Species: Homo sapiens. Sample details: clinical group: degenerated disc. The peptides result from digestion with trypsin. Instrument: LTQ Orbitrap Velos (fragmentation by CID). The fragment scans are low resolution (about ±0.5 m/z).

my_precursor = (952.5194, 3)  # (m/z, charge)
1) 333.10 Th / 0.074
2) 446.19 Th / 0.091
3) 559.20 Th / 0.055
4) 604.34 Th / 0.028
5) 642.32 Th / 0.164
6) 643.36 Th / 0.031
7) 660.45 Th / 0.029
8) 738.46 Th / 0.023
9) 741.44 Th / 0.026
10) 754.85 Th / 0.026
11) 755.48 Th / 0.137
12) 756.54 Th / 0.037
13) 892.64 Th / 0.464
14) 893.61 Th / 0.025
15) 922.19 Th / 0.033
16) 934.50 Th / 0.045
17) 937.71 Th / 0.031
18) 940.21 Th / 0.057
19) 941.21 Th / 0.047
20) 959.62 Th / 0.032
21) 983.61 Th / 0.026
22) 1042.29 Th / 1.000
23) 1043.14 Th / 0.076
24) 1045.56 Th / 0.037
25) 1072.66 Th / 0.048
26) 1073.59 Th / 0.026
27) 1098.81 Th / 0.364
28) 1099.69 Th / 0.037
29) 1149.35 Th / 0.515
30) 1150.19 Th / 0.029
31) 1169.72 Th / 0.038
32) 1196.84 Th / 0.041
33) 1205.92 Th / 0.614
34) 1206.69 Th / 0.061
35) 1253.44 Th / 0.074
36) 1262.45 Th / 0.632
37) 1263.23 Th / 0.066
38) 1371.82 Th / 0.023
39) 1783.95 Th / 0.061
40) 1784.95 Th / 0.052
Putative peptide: (+57.02)-FQILTLWLPDSLTTWEIHGLSLSK
Confidence in the match: 70%
Competing matches: n/a
Precursor neutral mass: 2854.536 Da
Labelled peaks:
604.34	y6
741.44	y7
983.61	y9
1783.95	y16
892.64	y16^2
1042.29	y18^2
1098.81	y19^2
1149.35	y20^2
1205.92	y21^2
1262.45	y22^2
333.10	b2
446.19	b3
559.20	b4
660.45	b5
959.62	b7
1072.66	b8
940.21	y17-18^2
1196.84	y21-18^2
642.32	b5-18
755.48	b6-18
1073.59	b8 13C
1784.95	y16 13C